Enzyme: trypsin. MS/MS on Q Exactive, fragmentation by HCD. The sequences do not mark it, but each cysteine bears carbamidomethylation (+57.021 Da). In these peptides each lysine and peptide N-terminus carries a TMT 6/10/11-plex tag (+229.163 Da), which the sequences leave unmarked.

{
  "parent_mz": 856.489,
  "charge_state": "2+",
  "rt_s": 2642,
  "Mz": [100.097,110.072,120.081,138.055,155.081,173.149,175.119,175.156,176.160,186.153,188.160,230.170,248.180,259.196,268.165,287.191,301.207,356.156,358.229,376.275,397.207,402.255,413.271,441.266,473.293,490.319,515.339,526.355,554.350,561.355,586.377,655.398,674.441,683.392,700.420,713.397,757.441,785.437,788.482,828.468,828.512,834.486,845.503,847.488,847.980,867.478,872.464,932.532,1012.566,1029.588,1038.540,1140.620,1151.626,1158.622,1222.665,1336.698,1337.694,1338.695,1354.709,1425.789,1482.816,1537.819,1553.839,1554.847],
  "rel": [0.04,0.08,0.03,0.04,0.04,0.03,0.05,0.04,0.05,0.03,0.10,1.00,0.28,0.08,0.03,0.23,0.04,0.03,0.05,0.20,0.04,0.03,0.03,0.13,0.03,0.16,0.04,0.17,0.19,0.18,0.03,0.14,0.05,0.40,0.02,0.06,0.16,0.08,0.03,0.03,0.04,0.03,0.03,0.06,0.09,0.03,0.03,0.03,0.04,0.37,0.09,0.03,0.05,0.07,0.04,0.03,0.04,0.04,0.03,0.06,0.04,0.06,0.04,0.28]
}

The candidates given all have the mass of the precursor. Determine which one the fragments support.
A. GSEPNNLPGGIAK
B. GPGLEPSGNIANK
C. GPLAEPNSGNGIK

Answer: B
Compare the matched b and y ions: 7 for A, 20 for B and 5 for C.

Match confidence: very strong, 99%
Peak annotations: intact tag (230.170); b5 (683.392); y8 (1029.588); b1 (287.191); y1 (376.275); b4 (554.350); y3 (561.355); a4 (526.355); y2 (490.319); a5 (655.398); b3 (441.266); parent-NH3++ (847.980); b9 (1038.540); a1 (259.196); y9 (1158.622); parent-H2O++ (847.488); y12++ (713.397); y12 (1425.789); b10 (1151.626); y4 (674.441); y8-NH3 (1012.566); b11 (1222.665); int PGLE (397.207); b12 13C2 (1338.695); int PG (155.081); b12 13C (1337.694); y6 (845.503); int PGL (268.165); y7 (932.532); b12 (1336.698); a3 (413.271); int PSGN (356.156); y5 (788.482); b7 (867.478); y9-H2O (1140.620); y2-NH3 (473.293)